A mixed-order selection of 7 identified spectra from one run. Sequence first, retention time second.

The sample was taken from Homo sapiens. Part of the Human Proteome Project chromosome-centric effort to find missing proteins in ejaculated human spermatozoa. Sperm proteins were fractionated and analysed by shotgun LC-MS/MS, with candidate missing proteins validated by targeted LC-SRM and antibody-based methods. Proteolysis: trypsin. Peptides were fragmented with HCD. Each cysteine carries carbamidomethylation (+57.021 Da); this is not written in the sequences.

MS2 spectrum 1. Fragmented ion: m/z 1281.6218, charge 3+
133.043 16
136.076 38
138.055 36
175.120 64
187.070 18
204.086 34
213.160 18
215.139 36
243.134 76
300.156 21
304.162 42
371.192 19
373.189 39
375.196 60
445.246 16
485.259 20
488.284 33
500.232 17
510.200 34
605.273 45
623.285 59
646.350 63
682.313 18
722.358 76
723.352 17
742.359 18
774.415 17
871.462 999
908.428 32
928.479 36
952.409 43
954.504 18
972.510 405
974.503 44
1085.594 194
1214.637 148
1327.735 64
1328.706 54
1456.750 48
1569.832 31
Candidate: IVCSYVGENTLCESQYLAGELELELTPQGTLAER - very high
Assigned peaks:
175.120,y1
304.162,y2
375.196,y3
488.284,y4
646.350,y6
774.415,y7
871.462,y8
972.510,y9
1085.594,y10
1214.637,y11
1327.735,y12
1456.750,y13
1569.832,y14
213.160,b2
373.189,b3
623.285,b5
722.358,b6
908.428,b8
954.504,y9-18
605.273,b5-18
187.070,int(GE)
215.139,int(TL)
243.134,int(EL)
300.156,int(GEL)
371.192,int(LAGE)
485.259,int(ELEL)
510.200,int(VCSY)
133.043,immonium C(cam)
136.076,immonium Y
tR = 255.3 min

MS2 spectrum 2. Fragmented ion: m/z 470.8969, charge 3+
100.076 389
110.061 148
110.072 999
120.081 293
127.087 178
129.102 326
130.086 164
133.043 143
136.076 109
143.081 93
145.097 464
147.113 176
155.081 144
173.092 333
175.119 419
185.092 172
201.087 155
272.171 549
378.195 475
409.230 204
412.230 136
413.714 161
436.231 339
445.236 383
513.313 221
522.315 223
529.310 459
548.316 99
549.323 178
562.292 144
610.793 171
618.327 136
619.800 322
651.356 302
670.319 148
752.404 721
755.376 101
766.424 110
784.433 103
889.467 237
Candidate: ATDSFHTELHPR - very high
Assigned peaks:
175.119,y1
272.171,y2
409.230,y3
522.315,y4
651.356,y5
752.404,y6
889.467,y7
445.236,y7^2
619.800,y10^2
670.319,y11^2
173.092,b2
436.231,y7-18^2
610.793,y10-18^2
155.081,b2-18
145.097,a2
110.072,immonium H
120.081,immonium F
tR = 62.0 min

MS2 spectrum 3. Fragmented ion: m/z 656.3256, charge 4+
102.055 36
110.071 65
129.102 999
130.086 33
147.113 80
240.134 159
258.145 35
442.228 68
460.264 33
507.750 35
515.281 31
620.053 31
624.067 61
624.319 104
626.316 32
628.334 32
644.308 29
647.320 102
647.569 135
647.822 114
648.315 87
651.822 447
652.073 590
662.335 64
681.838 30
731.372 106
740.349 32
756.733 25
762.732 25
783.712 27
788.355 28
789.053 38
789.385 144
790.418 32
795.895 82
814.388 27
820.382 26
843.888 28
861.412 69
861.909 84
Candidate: EKKEEEKMEVDEAEKKEEKEK - very high
Assigned peaks:
147.113,y1
662.335,y5
790.418,y6
624.319,y10^2
681.838,y11^2
731.372,y12^2
795.895,y13^2
861.412,y14^2
789.053,y19^3
624.067,y20^4
258.145,b2
515.281,b4
788.355,b13^2
740.349,b18^3
129.102,y1-18
130.086,y1-17
240.134,b2-18
626.316,b5-18
442.228,b7-18^2
507.750,b8-18^2
843.888,b14-18^2
102.055,a1
651.822,precursor-18^4
652.073,precursor-17^4
861.909,y14^2+i
tR = 29.6 min

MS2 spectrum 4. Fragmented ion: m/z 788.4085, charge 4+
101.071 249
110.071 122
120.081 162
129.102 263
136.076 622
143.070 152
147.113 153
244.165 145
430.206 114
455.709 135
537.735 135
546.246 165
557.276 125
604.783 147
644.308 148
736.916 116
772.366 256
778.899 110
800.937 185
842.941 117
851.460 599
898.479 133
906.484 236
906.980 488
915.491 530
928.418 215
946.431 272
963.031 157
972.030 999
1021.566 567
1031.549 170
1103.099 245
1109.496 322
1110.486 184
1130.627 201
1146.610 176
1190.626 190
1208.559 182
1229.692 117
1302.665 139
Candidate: GRTQGGSQSSYVLQTEELVVNKQQRETK - very high
Assigned peaks:
147.113,y1
1031.549,y8
1130.627,y9
1229.692,y10
800.937,y13^2
851.460,y14^2
915.491,y15^2
972.030,y16^2
1021.566,y17^2
1103.099,y18^2
1146.610,y19^2
557.276,b6
644.308,b7
772.366,b8
430.206,b9^2
946.431,b10
1109.496,b11
1208.559,b12
604.783,b12^2
129.102,y1-18
842.941,y14-17^2
906.484,y15-18^2
906.980,y15-17^2
963.031,y16-18^2
928.418,b10-18
546.246,b11-18^2
101.071,immonium Q
136.076,immonium Y
tR = 134.7 min

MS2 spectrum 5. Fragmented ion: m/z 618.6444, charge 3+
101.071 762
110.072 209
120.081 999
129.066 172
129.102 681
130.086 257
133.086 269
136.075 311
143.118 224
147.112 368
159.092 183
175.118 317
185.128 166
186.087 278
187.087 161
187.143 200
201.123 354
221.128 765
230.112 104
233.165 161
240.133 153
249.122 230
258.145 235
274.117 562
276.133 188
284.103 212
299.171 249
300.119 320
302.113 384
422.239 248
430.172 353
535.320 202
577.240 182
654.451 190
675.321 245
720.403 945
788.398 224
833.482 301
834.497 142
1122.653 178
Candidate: DWQFSTQQIGQLFQK - very high
Assigned peaks:
147.112,y1
422.239,y3
535.320,y4
720.403,y6
833.482,y7
302.113,b2
430.172,b3
577.240,b4
129.102,y1-18
130.086,y1-17
258.145,y2-17
284.103,b2-18
274.117,a2
186.087,int(GQ)
230.112,int(TQ)
276.133,int(QF)
299.171,int(QIG)
101.071,immonium Q
120.081,immonium F
159.092,immonium W
tR = 226.6 min

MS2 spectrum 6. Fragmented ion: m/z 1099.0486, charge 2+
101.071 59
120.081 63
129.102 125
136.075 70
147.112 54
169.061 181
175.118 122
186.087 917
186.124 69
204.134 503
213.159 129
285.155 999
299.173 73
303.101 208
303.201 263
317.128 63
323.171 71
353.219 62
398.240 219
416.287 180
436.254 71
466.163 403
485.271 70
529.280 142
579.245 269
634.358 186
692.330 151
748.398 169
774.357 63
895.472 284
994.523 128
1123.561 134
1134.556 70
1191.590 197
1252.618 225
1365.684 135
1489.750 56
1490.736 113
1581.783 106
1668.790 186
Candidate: GQVLMSSELEEVFNSMLVGK - very high
Assigned peaks:
147.112,y1
204.134,y2
303.201,y3
416.287,y4
634.358,y6
748.398,y7
895.472,y8
994.523,y9
1123.561,y10
1252.618,y11
1365.684,y12
1581.783,y14
1668.790,y15
186.087,b2
285.155,b3
398.240,b4
529.280,b5
129.102,y1-18
186.124,y2-18
169.061,b2-17
213.159,int(VL)
101.071,immonium Q
120.081,immonium F
tR = 270.8 min

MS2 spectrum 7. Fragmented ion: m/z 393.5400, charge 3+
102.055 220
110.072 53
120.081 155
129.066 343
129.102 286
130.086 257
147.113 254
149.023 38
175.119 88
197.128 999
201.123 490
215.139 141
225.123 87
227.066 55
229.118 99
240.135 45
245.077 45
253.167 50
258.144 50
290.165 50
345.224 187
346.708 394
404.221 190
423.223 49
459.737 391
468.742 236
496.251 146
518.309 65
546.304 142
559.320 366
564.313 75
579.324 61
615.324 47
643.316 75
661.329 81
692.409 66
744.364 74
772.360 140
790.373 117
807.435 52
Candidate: EIEDLRFEK - very high
Assigned peaks:
147.113,y1
423.223,y3
579.324,y4
290.165,y4^2
692.409,y5
346.708,y5^2
807.435,y6
404.221,y6^2
468.742,y7^2
129.102,y1-18
130.086,y1-17
258.144,y2-18
459.737,y7-18^2
225.123,b2-18
102.055,a1
215.139,a2
546.304,int(LRFE)
120.081,immonium F
tR = 107.0 min